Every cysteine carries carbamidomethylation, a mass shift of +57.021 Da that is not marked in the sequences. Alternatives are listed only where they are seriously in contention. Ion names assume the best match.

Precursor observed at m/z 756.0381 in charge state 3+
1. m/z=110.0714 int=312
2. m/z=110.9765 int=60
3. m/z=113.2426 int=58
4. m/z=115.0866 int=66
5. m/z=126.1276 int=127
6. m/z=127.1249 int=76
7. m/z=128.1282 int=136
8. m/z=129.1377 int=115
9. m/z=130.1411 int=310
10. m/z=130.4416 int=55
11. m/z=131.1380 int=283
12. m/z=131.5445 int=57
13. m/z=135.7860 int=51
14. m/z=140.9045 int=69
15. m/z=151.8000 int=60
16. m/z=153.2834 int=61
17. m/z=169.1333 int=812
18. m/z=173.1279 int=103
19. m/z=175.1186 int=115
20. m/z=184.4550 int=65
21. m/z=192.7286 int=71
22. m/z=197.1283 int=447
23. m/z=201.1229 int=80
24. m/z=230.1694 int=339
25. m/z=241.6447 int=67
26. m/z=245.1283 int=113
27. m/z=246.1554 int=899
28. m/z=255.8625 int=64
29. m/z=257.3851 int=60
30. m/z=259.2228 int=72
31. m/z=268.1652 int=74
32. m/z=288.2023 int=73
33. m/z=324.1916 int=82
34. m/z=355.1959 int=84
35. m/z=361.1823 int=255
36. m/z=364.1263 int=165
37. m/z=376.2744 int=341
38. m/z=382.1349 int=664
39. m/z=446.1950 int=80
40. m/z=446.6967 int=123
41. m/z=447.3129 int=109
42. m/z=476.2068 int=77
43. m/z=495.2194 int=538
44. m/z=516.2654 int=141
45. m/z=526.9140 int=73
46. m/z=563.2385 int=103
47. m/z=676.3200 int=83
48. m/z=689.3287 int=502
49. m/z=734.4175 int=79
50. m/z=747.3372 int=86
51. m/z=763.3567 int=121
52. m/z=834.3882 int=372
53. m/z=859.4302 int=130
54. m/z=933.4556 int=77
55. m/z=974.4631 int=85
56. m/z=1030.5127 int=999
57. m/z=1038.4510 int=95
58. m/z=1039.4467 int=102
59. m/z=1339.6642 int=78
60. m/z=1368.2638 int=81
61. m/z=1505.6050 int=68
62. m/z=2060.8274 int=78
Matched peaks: y1 +R 175.12, y2 +A 246.16, y3 +D 361.18, y4 +D 476.21, y5 +S 563.24, y6 +L 676.32, y7 +S 763.36, y8 +A 834.39, y9 +V 933.46, y10 +P 1030.51, b3 +DEH 382.13, b4 +I 495.22, b8++ 446.20, b9 +F 1038.45, b3-H2O 364.13, internal-VP-CO 169.13, internal-SL-CO 173.13, internal-VP 197.13, internal-SL 201.12, internal-PF 245.13, internal-PVA 268.17, internal-PVAS 355.20, imm. H 110.07, b9 13C 1039.45
Peptide: DEHIPDSPFVVPVASLSDDAR
Confidence: 0.99
Chemical formula: C99H152N26O35; Calculated mass: 2265.0913 Da

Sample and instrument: The origin of the sample is Homo sapiens. Conditions of this sample: strain: U1810; material: lung cancer cell line cells; time: 32 h after transfection; method: TMT-10plex, HiRIEF, Q Exactive. The technique used to fragment the peptides was HCD.